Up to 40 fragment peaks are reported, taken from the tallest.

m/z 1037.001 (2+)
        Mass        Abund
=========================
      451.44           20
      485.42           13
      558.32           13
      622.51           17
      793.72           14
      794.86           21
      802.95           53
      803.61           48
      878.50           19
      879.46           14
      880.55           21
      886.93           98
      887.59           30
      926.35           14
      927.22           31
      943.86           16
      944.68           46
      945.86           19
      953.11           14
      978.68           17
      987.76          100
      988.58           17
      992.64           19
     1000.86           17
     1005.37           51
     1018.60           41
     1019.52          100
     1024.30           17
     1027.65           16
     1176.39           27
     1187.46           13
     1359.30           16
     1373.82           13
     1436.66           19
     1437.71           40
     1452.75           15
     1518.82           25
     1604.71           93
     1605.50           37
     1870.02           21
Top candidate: EGNPAPASNDQISGLM(ox)GTLGK
ID confidence: good, 90%
Also possible: nothing close
PTMs: oxidation on M16
Elemental formula: C85H141N25O33S
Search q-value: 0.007
Precursor neutral mass: 2071.987 Da
Order not fixed by the main ion series: E1-G2, P4-A5, P6-A7, S8-Q11, I12-L15, M16-K21
Peak annotations: 622.51 -> y6, 802.95 -> y16^2, 886.93 -> y18^2, 943.86 -> y19^2, 992.64 -> y10, 1176.39 -> b12-H2O, 1436.66 -> y14, 1604.71 -> y16, 1870.02 -> b19 or y19-NH3

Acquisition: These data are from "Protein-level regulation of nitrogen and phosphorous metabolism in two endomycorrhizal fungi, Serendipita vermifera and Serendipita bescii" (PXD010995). The sample originates from Serendipita vermifera MAFF 305830. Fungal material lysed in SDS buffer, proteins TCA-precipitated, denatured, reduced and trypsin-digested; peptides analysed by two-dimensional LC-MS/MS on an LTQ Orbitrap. Recorded for this sample: method: 2D LC-MS/MS, LTQ Orbitrap. Proteins were cut into peptides with trypsin. Expect fragment mass errors of up to 0.5 m/z.